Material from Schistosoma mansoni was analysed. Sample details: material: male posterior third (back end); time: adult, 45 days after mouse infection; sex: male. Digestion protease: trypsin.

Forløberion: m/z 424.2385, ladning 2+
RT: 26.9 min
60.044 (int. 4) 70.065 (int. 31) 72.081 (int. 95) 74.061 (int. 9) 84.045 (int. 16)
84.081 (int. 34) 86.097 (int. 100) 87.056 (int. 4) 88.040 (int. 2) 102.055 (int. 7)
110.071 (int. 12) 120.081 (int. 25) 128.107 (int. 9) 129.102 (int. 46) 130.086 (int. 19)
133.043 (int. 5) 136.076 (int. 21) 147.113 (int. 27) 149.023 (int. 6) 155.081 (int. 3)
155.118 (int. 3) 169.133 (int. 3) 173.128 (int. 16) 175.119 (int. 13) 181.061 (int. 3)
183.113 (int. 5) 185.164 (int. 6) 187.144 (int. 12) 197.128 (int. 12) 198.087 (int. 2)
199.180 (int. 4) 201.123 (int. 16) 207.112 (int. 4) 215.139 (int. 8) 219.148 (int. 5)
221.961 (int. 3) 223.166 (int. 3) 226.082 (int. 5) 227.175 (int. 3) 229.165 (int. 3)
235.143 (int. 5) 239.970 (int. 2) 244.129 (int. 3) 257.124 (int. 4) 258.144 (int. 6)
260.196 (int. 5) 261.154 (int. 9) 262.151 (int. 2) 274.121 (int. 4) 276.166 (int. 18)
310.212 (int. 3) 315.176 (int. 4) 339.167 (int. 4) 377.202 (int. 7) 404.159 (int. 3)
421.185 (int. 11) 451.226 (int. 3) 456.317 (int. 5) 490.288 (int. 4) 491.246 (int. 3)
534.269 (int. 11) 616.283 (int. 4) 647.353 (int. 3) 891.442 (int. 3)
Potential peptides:
1) VTILC(+57.02)NK (0.99)
Precursor mass error: -1.0 ppm
Backbone bonds with an ion: 5 of 6
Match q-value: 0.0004
Observed mass: 846.462 Da
Stretches of unproven order: V1-T2
Matched peaks: 72.081 immonium V, 74.061 immonium T, 84.081 immonium K-NH3, 86.097 immonium L/I, 87.056 immonium N, 129.102 y1-H2O, 130.086 y1-NH3, 133.043 immonium C(cam), 147.113 y1, 173.128 a2, 183.113 b2-H2O, 187.144 internal TI-CO, 197.128 internal TI-H2O, 199.180 internal IL-CO, 201.123 b2, 215.139 internal TI, 227.175 internal IL, 244.129 y2-NH3, 261.154 y2, 274.121 internal LC(+57.02), 404.159 y3-NH3, 421.185 y3, 534.269 y4, 647.353 y5